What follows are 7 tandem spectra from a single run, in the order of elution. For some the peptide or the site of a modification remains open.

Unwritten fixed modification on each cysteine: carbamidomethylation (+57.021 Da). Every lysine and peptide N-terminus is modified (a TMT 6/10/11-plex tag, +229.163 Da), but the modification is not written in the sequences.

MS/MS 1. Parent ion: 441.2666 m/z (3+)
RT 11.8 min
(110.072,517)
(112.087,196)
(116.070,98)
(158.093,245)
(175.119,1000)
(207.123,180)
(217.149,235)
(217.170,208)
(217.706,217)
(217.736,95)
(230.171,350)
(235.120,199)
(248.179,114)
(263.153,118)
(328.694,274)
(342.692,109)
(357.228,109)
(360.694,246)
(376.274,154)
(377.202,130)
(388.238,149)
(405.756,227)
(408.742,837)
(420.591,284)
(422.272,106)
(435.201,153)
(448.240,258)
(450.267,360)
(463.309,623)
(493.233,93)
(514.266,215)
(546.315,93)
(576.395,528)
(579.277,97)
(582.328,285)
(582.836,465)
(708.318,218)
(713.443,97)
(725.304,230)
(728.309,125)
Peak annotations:
- imm R-NH3, 112.087
- y1-NH3, 158.093
- y1, 175.119
- cleaved tag, 230.171
- y5, 493.233
Putative peptide: KLESSSGR
Match confidence: 45%
Competing matches: something unlisted (confidence 55%)

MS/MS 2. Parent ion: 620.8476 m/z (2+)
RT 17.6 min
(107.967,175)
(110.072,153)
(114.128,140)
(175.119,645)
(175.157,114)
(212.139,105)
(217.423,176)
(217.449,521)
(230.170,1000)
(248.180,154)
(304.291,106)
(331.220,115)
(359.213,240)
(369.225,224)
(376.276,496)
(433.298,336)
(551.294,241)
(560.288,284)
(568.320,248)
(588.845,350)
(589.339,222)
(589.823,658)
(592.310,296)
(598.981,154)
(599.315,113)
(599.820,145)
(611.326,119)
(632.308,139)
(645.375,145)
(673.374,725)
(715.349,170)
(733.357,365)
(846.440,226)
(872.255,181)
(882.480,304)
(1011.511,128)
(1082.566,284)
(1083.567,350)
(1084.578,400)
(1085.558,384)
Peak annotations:
- y1, 175.119
- cleaved tag, 230.170
- a1, 331.220
- b1, 359.213
- y5-NH3, 551.294
- b4, 560.288
- y5, 568.320
- a5, 645.375
- b5, 673.374
- y9, 882.480
Putative peptide: EGGSLPPQAR
Match confidence: 65%
Competing matches: something unlisted (confidence 35%)

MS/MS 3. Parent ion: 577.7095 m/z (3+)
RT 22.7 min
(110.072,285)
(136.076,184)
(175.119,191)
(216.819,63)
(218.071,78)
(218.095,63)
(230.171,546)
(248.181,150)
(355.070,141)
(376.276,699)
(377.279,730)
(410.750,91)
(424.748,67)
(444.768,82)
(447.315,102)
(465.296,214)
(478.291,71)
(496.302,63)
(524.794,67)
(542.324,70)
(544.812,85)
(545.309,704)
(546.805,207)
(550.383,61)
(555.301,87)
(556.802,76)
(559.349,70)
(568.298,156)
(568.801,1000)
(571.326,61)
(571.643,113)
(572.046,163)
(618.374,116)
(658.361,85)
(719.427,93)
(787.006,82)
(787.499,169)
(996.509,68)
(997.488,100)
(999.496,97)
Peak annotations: nothing assigned
Putative peptide: not identified

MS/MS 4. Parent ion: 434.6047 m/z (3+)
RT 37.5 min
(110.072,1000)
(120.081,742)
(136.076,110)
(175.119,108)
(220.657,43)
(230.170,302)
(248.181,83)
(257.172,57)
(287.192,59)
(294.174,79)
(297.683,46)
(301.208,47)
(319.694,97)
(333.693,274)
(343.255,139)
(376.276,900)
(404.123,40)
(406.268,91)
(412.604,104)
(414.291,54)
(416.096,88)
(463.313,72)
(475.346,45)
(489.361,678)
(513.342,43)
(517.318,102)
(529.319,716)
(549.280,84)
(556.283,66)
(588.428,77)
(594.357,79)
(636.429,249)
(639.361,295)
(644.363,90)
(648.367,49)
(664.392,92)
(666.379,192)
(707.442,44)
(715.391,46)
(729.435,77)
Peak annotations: nothing assigned
Putative peptide: unidentified

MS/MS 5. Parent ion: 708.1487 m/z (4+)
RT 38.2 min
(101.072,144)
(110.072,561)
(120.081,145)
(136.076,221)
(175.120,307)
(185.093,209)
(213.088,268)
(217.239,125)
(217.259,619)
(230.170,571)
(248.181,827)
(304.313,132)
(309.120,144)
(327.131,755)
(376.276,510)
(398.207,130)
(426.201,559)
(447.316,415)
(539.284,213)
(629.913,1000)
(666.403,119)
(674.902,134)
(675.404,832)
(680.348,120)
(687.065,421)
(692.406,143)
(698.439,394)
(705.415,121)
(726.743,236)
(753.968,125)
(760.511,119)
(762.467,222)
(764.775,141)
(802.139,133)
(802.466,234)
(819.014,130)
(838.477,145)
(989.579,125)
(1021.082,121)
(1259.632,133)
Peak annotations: nothing assigned
Putative peptide: no reliable match

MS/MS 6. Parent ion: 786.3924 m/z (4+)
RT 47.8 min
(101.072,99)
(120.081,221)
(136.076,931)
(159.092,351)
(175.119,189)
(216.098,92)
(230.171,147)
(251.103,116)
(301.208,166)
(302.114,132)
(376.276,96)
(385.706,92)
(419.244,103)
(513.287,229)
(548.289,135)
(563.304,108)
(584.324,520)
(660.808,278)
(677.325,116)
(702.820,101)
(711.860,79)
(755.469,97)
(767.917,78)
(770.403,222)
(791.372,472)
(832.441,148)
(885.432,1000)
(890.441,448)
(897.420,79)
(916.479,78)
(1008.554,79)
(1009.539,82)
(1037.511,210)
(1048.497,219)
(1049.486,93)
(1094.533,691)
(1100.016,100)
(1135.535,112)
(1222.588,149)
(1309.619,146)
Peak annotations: nothing assigned
Putative peptide: no confident match
Part of the spectrum fits: APDAWDYSQGFVNEEMIR [z=3] - y1 175.119, y3 419.244, b3 513.287, y4 548.289, b4 584.324, y5 677.325, b5 770.403, y6 791.372, b6 885.432, y7 890.441, y8 1037.511, b7 1048.497, y9 1094.533, y10 1222.588, y11 1309.619

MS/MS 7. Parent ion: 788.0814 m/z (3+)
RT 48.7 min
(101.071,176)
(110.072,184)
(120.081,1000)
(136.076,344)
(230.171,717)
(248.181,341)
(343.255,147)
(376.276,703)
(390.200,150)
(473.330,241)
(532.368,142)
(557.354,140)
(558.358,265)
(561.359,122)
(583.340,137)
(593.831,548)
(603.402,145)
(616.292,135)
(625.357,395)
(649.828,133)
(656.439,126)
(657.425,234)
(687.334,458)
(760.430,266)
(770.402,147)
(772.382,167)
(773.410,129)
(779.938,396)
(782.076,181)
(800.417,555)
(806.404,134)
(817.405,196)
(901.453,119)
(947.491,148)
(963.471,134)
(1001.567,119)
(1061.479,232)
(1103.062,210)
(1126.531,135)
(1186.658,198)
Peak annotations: nothing assigned
Putative peptide: unassigned

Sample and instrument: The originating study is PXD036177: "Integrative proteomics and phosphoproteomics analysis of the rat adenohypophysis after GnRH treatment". Organism of origin: Rattus norvegicus. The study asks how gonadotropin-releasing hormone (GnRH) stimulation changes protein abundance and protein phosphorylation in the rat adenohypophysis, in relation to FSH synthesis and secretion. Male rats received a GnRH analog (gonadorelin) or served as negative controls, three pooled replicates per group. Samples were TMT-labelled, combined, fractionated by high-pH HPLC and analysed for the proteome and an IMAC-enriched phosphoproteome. Recorded for this sample: material: adenohypophysis; multiplexed conditions: negative control and GnRH (gonadorelin) treated. The peptides come from proteins digested with trypsin. Measured on Q Exactive HF (HCD).